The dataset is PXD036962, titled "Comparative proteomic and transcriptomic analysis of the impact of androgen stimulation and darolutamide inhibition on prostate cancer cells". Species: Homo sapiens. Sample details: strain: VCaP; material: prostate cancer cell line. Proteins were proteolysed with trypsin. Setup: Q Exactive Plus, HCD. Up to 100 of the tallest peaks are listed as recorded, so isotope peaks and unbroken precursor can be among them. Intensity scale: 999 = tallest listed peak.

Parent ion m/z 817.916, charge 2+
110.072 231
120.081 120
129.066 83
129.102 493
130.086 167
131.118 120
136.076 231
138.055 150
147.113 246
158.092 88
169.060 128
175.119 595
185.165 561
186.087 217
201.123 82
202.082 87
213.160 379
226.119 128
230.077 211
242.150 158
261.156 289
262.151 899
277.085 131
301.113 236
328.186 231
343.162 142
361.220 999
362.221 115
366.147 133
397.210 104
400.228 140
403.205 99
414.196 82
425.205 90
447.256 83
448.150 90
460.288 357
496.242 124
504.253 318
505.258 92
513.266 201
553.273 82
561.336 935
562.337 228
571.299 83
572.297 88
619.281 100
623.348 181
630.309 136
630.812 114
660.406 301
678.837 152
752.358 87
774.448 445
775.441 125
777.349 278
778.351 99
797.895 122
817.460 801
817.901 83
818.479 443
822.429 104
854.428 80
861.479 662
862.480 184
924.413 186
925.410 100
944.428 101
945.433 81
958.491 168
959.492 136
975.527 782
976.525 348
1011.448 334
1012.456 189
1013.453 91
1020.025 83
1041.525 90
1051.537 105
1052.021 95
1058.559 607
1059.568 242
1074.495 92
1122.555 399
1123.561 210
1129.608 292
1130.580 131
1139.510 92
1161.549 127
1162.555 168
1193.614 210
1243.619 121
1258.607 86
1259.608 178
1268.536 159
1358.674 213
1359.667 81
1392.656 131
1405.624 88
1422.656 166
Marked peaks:
- 175.119: y1 +R
- 262.151: y2 +S
- 361.220: y3 +V
- 460.288: y4 +V
- 561.336: y5 +T
- 660.406: y6 +V
- 774.448: y7 +N
- 861.479: y8 +S
- 975.527: y9 +N
- 1122.555: y10 +M(+15.99)
- 1422.656: y13 +DNA
- 213.160: b2 +VL
- 328.186: b3 +D
- 513.266: b5 +NA
- 1074.495: b10
- 158.092: y1-NH3
- 958.491: y9-NH3
- 1058.559: y10-CH4SO
- 553.273: y10-NH3++
- 1358.674: y13-CH4SO
- 1405.624: y13-NH3
- 425.205: b4-NH3
- 496.242: b5-NH3
- 185.165: a2
- 186.087: internal NA
- 201.123: internal VT
- 202.082: internal NS
- 230.077: internal DN
- 301.113: internal DNA
- 343.162: internal LDN
- 414.196: internal LDNA
- 448.150: internal DNAM(+15.99)
- 362.221: y3 13C
- 562.337: y5 13C
- 862.480: y8 13C
- 959.492: y9-NH3 13C
- 976.525: y9 13C
- 1059.568: y10-CH4SO 13C
- 1123.561: y10 13C
- 1359.667: y13-CH4SO 13C
Possible peptides: {"VLDNAM(+15.99)NSNVTVVSR": "99%"}
Calculated monoisotopic mass: 1633.8094 Da
Share of listed intensity explained: 55%
Bond coverage: 12 of 14
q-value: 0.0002
Protein: Histone-lysine N-methyltransferase 2C (KMT2C, Q8NEZ4)
Protein's organism: Homo sapiens